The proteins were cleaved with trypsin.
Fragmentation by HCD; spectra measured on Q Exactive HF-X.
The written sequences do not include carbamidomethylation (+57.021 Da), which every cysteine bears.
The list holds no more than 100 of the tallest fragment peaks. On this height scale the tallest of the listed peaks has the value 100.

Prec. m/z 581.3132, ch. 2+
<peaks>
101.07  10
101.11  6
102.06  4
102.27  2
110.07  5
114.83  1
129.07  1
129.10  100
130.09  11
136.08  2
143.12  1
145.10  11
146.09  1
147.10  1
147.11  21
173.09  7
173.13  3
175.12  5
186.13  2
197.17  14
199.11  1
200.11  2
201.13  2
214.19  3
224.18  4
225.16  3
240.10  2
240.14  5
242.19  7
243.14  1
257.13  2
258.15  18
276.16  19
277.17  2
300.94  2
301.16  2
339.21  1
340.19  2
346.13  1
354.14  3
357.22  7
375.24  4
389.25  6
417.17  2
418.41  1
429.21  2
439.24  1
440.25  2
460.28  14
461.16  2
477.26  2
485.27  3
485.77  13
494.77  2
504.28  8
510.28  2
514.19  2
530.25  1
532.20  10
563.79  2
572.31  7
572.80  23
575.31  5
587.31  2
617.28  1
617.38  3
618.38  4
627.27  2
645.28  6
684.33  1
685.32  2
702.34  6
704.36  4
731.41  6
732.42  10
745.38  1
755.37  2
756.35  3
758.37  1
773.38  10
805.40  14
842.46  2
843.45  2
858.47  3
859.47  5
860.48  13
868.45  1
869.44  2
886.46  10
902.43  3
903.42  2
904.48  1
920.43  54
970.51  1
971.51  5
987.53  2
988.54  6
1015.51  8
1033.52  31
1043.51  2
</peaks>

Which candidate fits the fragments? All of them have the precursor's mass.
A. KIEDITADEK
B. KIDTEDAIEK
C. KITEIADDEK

B

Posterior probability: 0.99
Peak identities:
* 147.11 = y1
* 276.16 = y2
* 389.25 = y3
* 460.28 = y4
* 575.31 = y5
* 704.36 = y6
* 805.40 = y7
* 920.43 = y8
* 1033.52 = y9
* 242.19 = b2
* 357.22 = b3
* 587.31 = b5
* 702.34 = b6
* 773.38 = b7
* 886.46 = b8
* 1015.51 = b9
* 129.10 = y1-H2O
* 130.09 = y1-NH3
* 258.15 = y2-H2O
* 902.43 = y8-H2O
* 224.18 = b2-H2O
* 225.16 = b2-NH3
* 339.21 = b3-H2O
* 340.19 = b3-NH3
* 684.33 = b6-H2O
* 755.37 = b7-H2O
* 756.35 = b7-NH3
* 868.45 = b8-H2O
* 869.44 = b8-NH3
* 101.11 = a1
* 214.19 = a2
* 745.38 = a7
* 858.47 = a8
* 572.31 = parent-H2O²⁺
* 572.80 = parent-NH3²⁺
* 243.14 = internal IE
* 346.13 = internal DTE
* 417.17 = internal TEDA
* 461.16 = internal DTED
* 102.06 = imm E
Another precursor seems to contribute: TAQQNIEVTR (2+, m/z 580.32): b2 173.09, y1 175.12, b3 301.16, y3 375.24, y4 504.28, y6 731.41, y7 859.47